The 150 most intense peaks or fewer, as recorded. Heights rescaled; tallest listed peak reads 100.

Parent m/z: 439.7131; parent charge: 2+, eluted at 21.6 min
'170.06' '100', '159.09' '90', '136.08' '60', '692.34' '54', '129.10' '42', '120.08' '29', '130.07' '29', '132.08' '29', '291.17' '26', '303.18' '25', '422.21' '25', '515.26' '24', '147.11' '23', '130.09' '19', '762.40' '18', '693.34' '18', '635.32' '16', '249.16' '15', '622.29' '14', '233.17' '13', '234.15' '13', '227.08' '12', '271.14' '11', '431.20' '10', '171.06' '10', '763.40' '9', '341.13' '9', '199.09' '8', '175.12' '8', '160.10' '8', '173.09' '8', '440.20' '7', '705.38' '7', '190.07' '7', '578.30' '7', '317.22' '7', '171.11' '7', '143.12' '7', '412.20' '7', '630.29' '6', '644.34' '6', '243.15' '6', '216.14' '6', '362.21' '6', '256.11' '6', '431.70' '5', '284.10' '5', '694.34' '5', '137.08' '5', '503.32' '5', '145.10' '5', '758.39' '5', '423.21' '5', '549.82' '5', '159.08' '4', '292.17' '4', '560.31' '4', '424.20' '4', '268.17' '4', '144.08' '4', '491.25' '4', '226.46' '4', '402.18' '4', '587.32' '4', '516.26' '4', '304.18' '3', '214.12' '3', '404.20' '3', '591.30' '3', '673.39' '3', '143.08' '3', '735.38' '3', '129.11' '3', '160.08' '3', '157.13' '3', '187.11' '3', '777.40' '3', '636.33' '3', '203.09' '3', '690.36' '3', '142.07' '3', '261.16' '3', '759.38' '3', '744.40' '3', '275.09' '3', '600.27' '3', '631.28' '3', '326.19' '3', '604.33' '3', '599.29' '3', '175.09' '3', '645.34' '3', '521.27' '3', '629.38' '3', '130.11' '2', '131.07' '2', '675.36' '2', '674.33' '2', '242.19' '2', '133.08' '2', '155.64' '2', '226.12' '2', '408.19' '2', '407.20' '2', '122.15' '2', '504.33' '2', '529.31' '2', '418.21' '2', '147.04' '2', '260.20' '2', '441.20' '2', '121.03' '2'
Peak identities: 129.10 y1-H2O+; 130.09 y1-NH3+; 147.11 y1+; 159.09 imm(W); 160.10 imm(W) M+1; 214.12 int GGV; 216.14 y2-H2O+; 234.15 y2+; 271.14 int GGGV; 291.17 y3+; 292.17 y3+ M+1; 404.20 y4-H2O+; 422.21 y4+; 423.21 y4+ M+1; 431.20 prec-NH3++; 578.30 y6+; 635.32 y7+; 674.33 y8-H2O+; 692.34 y8+; 693.34 y8+ M+1; 694.34 y8+ M+2
Peptide call: WGGGVMGSK
ID confidence: 99%
PTMs: none | Calculated monoisotopic mass: 877.4116 Da | Error: +0.0 ppm | Intensity explained: 36% | Cleavages seen: 7 of 8 | Order not fixed by the main ion series: G4-V5

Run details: Digestion protease: trypsin. Fragmentation = HCD.